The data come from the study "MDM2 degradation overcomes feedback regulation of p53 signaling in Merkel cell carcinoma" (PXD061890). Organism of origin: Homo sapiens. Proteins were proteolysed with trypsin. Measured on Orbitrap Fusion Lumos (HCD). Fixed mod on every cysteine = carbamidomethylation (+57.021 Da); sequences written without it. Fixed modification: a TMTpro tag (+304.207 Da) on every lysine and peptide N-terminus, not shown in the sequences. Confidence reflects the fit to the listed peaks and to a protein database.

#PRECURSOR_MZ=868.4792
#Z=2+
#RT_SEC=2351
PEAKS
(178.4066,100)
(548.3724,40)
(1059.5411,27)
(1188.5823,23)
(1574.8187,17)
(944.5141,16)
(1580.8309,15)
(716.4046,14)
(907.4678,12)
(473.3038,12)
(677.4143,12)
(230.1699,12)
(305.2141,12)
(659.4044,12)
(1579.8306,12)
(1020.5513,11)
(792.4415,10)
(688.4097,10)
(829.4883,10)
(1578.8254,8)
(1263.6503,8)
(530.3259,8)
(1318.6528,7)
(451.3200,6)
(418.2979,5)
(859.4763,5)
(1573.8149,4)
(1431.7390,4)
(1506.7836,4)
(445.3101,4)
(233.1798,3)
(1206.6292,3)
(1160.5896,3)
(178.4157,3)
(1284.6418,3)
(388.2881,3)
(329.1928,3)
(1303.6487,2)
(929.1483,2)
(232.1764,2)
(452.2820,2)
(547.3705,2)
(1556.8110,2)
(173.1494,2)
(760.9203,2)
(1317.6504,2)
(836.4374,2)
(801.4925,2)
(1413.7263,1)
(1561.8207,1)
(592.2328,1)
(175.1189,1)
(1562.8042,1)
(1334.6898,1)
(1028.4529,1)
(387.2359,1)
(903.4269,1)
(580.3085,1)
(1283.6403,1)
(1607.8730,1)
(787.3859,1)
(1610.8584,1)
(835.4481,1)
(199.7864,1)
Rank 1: PAGWLDDEPK (0.99)
Mods: only the fixed ones
Chemical formula: C67[13C]14H124N14[15N]4O23
Theoretical neutral mass: 1734.9438 Da
Explained intensity: 52%
From protein: Calmegin (CLGN, O14967)
Protein positions: 311-320
Measured neutral mass: 1734.944 Da
Stretches of unproven order: none
Assigned peaks: intact tag at 305.2141, a2+ at 445.3101, y1+ at 451.3200, b2+ at 473.3038, b3+ at 530.3259, y2+ at 548.3724, y3-H2O+ at 659.4044, y3+ at 677.4143, a4+ at 688.4097, b4+ at 716.4046, y4+ at 792.4415, a5+ at 801.4925, b5+ at 829.4883, precursor-H2O++ at 859.4763, y5+ at 907.4678, b6+ at 944.5141, y6+ at 1020.5513, b7+ at 1059.5411, a8+ at 1160.5896, b8+ at 1188.5823, y7+ at 1206.6292, y8+ at 1263.6503, y9+ at 1334.6898